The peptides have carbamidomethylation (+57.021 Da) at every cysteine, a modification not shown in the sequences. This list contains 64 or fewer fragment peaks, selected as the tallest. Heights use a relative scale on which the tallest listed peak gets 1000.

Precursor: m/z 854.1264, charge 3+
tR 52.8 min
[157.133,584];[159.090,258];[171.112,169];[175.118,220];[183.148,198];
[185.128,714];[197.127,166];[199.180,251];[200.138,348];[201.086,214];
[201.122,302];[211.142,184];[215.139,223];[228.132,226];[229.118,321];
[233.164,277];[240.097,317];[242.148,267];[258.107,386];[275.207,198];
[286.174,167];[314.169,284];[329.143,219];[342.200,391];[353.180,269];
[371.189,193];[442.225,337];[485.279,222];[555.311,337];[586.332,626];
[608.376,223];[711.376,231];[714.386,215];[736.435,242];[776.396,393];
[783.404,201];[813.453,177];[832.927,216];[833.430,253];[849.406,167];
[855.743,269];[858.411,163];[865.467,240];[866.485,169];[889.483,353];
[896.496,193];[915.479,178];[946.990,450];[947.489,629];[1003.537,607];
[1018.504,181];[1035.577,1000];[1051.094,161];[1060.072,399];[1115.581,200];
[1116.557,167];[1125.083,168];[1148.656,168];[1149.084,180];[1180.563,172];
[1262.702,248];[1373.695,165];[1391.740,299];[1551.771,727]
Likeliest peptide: LAEQLLDLLCENLGLEQGYLKK
How sure: 0.99
Lower-ranked matches: none in contention
Modifications: only the fixed ones; Chemical formula: C114H190N28O36S; Theoretical neutral mass: 2559.3618 Da; Precursor error: -1.7 ppm; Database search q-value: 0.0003; Stretches of unproven order: L1-A2, G14-L15, G18-L20
Assignments:
1035.577: y9
1551.771: y13
185.128: b2
947.489: y16^2 iso1
1003.537: y17^2
157.133: a2
946.990: y16^2
1060.072: y18^2
776.396: y13^2
342.200: int LLD
258.107: int EQ
889.483: y15^2
200.138: int NL-CO
442.225: b4
555.311: b5
229.118: int LD
240.097: int EQ-H2O
201.122: int LD-CO
1391.740: y12
314.169: b3
353.180: int EQL-H2O
242.148: int QL
833.430: y14^2 iso1
1262.702: y11
736.435: y6
865.467: y7
228.132: int NL
608.376: y5
329.143: int AEQ
832.927: y14^2
201.086: int AE
1115.581: y19-NH3^2
275.207: y2
371.189: int EQL
896.496: b8
171.112: int LG
1148.656: y10
286.174: a3

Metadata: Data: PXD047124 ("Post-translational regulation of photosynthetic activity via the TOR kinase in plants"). The sample is from Nicotiana benthamiana. Sample conditions: material: leaf; treatment: vehicle (DMSO). Digestion: trypsin. Fragmentation was carried out by HCD, with Q Exactive as the instrument.